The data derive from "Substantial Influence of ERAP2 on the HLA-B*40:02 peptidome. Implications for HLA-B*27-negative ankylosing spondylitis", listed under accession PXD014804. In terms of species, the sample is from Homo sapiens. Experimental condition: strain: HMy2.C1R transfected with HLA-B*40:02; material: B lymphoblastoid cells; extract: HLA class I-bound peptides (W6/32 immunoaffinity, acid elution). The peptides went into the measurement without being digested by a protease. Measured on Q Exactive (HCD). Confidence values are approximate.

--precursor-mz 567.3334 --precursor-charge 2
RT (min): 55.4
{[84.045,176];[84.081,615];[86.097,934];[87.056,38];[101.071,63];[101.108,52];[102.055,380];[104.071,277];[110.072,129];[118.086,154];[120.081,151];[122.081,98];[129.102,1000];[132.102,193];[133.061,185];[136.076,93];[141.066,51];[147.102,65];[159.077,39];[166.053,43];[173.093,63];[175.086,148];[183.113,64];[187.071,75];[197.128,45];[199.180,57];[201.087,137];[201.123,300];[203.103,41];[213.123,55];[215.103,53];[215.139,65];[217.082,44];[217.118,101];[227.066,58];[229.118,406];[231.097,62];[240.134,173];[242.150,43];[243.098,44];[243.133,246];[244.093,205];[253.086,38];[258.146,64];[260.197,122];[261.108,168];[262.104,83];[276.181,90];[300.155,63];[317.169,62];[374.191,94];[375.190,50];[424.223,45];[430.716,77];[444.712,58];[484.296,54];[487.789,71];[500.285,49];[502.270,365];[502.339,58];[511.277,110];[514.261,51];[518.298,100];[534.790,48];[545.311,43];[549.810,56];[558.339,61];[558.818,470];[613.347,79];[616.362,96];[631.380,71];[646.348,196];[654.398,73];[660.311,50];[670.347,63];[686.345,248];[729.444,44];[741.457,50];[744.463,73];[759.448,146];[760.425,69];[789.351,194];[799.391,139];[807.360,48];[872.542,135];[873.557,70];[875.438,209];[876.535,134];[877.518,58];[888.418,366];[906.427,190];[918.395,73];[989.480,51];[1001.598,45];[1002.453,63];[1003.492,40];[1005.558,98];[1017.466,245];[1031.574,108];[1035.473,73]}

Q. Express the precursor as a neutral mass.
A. Neutral mass: 1132.652 Da; formula: (m/z − 1.00728) × 2.

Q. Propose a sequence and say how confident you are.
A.
1. KEFIKIIEN - confident, 99%

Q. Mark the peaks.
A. 84.045 = imm. E-H2O | 84.081 = imm. K-NH3 | 86.097 = imm. L/I | 87.056 = imm. N | 101.108 = a_1 | 102.055 = imm. E | 120.081 = imm. F | 133.061 = y_1 | 240.134 = b_2-H2O | 244.093 = y_2-H2O | 258.146 = b_2 | 262.104 = y_2 | 375.190 = y_3 | 500.285 = b_4-H2O | 502.339 = internal-FIKI | 518.298 = b_4 | 558.818 = p-NH3^2 | 616.362 = y_5 | 729.444 = y_6 | 741.457 = b_6-H2O | 876.535 = y_7 | 1001.598 = b_8 | 1005.558 = y_8